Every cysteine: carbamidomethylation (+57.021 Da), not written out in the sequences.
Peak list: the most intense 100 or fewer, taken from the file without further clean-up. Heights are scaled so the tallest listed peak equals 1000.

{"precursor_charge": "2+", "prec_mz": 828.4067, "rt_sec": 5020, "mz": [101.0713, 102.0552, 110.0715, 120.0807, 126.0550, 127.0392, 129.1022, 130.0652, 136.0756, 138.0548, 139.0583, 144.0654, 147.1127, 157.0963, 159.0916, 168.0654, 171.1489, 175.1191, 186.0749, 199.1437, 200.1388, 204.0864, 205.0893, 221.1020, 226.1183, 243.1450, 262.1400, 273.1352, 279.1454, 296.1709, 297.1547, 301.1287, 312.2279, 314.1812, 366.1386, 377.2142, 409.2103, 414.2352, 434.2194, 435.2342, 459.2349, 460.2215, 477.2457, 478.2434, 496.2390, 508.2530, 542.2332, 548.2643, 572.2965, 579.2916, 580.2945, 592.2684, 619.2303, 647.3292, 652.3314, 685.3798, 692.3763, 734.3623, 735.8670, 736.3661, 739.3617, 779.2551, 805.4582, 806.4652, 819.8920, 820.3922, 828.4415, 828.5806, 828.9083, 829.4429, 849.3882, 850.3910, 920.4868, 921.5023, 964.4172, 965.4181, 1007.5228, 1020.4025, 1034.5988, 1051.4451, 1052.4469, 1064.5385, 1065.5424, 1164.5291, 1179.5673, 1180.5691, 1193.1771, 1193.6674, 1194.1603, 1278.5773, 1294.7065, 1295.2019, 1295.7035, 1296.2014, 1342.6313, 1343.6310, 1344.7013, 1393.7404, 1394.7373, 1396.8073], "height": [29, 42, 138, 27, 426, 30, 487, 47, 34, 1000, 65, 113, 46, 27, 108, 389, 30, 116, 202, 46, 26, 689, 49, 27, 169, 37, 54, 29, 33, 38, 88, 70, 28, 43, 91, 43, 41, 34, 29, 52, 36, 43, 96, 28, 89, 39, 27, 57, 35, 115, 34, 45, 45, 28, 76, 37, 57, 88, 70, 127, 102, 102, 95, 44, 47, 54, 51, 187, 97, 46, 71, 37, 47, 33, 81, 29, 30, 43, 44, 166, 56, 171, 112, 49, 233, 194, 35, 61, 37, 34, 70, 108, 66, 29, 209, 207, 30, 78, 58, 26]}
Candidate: ANKYDGSDLIAMTTR (99%)
Mods: none
Elemental formula: C69H114N20O25S
Intensity explained: 25%
Bond coverage: 12 of 14
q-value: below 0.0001
Protein: Low-density lipoprotein receptor-related protein 2 (Lrp2, A2ARV4)
Location: 2619-2633
Residues whose order the peaks leave open: A1-N2
Assigned peaks: 136.08 (imm. Y) | 175.12 (y(1)) | 296.17 (b(3)-H2O) | 297.15 (b(3)-NH3) | 314.18 (b(3)) | 377.21 (y(3)) | 459.23 (b(4)-H2O) | 460.22 (b(4)-NH3) | 477.25 (b(4)) | 508.25 (y(4)) | 579.29 (y(5)) | 580.29 (y(5) 13C) | 592.27 (b(5)) | 692.38 (y(6)) | 735.87 (y(13)++) | 805.46 (y(7)) | 806.47 (y(7) 13C) | 819.89 (precursor-NH3++) | 820.39 (precursor-NH3++ 13C) | 920.49 (y(8)) | 1007.52 (y(9)) | 1064.54 (y(10)) | 1065.54 (y(10) 13C) | 1179.57 (y(11)) | 1180.57 (y(11) 13C) | 1342.63 (y(12)) | 1343.63 (y(12) 13C)
Likely interfering peptide: HYSCACPSGWNLSDDSVNCVR, 3+, precursor 828.68. Ions: 301.13 (b(2)) | 434.22 (y(3)) | 548.26 (y(4)) | 619.23 (b(5)) | 647.33 (y(5)) | 734.36 (y(6)) | 779.26 (b(6)) | 849.39 (y(7)) | 964.42 (y(8)) | 1051.45 (y(9)) | 1164.53 (y(10)) | 1278.58 (y(11))

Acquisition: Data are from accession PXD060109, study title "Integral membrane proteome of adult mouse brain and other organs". Organism of origin: Mus musculus. The proteins underwent trypsin digestion.